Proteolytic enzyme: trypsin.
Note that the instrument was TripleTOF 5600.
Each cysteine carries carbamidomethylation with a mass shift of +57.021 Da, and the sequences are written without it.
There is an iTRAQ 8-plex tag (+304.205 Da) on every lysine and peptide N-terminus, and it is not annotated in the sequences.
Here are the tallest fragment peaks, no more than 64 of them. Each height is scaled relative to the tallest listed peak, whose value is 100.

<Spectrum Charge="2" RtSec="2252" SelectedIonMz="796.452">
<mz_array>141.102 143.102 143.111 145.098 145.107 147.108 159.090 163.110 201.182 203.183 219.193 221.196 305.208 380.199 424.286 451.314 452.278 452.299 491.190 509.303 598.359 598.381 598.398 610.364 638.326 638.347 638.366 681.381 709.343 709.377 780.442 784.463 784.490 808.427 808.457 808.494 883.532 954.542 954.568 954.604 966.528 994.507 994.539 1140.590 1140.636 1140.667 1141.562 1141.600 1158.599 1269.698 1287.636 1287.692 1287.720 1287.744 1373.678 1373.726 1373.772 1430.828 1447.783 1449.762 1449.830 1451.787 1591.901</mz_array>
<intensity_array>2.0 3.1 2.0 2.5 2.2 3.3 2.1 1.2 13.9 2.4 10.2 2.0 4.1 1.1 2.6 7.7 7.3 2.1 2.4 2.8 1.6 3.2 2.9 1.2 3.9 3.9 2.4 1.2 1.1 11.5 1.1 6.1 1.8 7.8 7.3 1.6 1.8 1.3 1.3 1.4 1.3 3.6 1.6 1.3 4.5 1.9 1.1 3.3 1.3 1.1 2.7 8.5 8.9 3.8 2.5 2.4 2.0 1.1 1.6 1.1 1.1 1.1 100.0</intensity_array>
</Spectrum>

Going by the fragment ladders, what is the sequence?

Since the precursor at m/z 796.452 has charge 2+, its neutral mass is 1590.889 Da.

y ladder (C-terminus first), start = water + proton (19.018):
y1 451.314: +432.296 = K(+304.21)
y2 598.381: +147.067 = F
y3 784.463: +186.082 = W
y4 883.532: +99.069 = V
y5 954.568: +71.036 = A
y? 1140.636: +186.068 = tentatively W, or A + D, or E + G, order unknown
Spacing between the final y ion and MH+: 451.26 = F with the terminal +304.21

Series: b; read from: N-terminus; start: a proton (1.007):
b1 452.278: +451.271 = F with the terminal +304.21
b2 509.303: +57.025 = G
b3 638.347: +129.044 = E
b4 709.377: +71.030 = A
b5 808.457: +99.080 = V
b6 994.539: +186.082 = W
b7 1141.600: +147.061 = F
Gap from the last b ion to MH+ - H2O: 432.29 = K(+304.21)

Peptide matched to the spectrum: FGEAVWFK, computed mass 1590.902 Da.

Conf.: 99%
Ions assigned:
159.09 W immonium
424.29 a_1
451.31 y_1
452.28 b_1
509.30 b_2
598.38 y_2
638.35 b_3
681.38 a_4
709.38 b_4
784.46 y_3
808.46 b_5
883.53 y_4
954.57 y_5
966.53 a_6
994.54 b_6
1140.64 y_7
1141.60 b_7
1591.90 parent